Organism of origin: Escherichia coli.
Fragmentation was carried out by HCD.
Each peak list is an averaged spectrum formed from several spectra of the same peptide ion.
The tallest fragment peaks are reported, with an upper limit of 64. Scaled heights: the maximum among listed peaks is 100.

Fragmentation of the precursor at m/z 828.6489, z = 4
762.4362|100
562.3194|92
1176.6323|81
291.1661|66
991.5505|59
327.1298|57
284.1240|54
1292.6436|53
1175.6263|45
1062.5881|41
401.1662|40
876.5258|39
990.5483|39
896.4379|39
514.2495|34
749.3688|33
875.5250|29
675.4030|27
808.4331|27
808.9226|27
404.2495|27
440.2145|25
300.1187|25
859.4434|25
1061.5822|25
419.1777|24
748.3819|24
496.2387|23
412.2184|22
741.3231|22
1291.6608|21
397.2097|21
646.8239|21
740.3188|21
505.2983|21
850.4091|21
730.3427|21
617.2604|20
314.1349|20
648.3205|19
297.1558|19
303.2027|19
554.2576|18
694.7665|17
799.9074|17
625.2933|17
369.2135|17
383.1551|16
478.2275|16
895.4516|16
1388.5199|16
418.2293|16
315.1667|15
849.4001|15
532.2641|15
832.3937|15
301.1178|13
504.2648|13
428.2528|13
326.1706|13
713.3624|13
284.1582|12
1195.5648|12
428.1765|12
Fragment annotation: {"y3": 303.20, "y4": 418.23, "y6": 648.32, "y7": 749.37, "y8": 896.44, "y12": 1292.64, "y12^2": 646.82, "b4": 315.17, "b5": 428.25, "b4-H2O": 297.16}
Candidate: AGSVIVDLAAQNGGNC(+57.02)EYTVPGEIFTTEN(+0.98)GVK
P(correct): 0.90
Intensity explained: 14%
Bonds covered: 8 of 31
Protein: NAD(P) transhydrogenase subunit alpha (pntA, P07001)
Protein positions: 277-308
Residues the ladder does not order: A1-V4, V6-V20, P21-I24, T27-E28, G30-K32